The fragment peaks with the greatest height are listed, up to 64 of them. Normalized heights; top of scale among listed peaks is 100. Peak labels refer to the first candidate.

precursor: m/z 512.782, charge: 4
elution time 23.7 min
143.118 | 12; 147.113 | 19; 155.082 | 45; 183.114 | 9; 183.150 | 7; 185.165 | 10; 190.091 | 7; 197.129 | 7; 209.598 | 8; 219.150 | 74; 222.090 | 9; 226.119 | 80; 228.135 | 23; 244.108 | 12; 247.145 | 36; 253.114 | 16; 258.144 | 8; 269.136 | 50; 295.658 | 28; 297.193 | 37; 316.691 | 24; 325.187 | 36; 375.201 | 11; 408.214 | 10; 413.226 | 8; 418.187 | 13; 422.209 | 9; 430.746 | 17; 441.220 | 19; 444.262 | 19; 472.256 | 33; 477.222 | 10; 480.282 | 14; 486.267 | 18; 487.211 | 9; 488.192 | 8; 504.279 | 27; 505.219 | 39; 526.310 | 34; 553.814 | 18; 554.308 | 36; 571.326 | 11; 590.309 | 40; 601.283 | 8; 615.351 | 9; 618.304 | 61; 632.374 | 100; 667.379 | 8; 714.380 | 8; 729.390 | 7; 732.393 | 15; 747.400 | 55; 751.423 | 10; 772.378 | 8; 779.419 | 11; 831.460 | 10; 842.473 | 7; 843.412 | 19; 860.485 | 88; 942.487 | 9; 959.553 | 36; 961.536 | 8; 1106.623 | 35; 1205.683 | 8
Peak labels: 147.113 y1 +K; 632.374 y5; 316.691 y5²⁺; 747.400 y6 +D; 860.485 y7 +L; 430.746 y7²⁺; 959.553 y8 +V; 480.282 y8²⁺; 1106.623 y9 +F; 553.814 y9²⁺; 1205.683 y10 +V; 667.379 y12²⁺ +GA; 418.187 b3 +NM[Oxidation]R; 209.598 b3²⁺; 505.219 b4 +S; 253.114 b4²⁺; 618.304 b5 +L; 772.378 b7 +PG; 843.412 b8 +A; 422.209 b8²⁺; 942.487 b9 +V; 258.144 y2-H2O; 615.351 y5-NH3; 729.390 y6-H2O; 842.473 y7-H2O; 441.220 b4-CH4SO; 487.211 b4-H2O; 488.192 b4-NH3; 244.108 b4-H2O²⁺; 554.308 b5-CH4SO; 601.283 b5-NH3; 779.419 b8-CH4SO; 477.222 a4; 590.309 a5; 155.082 internal-PG; 219.150 internal-VF-CO; 226.119 internal-PGA; 228.135 internal-GAV; 247.145 internal-VF; 325.187 internal-PGAV; 375.201 internal-GAVF; 472.256 internal-DTRV; 486.267 internal-LDTR; 571.326 internal-PGAVFV
Sequences that fit: {"NM[Oxidation]RSLPGAVFVLDTRVEK": "99%"}
Modifications: oxidation on M2; Bonds covered: 12 of 17; Protein match: Small ribosomal subunit protein uS2 (rpsB, A0A0K2GB56); Taxon: Nitrospira moscoviensis; Residues the ladder does not order: N1-R3, T14-E17

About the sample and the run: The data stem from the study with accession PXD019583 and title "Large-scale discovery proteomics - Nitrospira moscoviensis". Derived from Nitrospira moscoviensis. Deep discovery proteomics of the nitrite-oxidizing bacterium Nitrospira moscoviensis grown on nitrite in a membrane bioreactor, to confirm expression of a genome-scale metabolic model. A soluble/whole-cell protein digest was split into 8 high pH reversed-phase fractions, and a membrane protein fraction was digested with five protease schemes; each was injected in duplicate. The sample: strain: M-1; genome: NZ_CP011801.1; material: cells; medium: NOB mineral salts medium with nitrite; setting: membrane bioreactor, steady state; extract: membrane protein fraction (DDM solubilised). The digesting enzyme was trypsin. For these measurements the instrument was Q Exactive.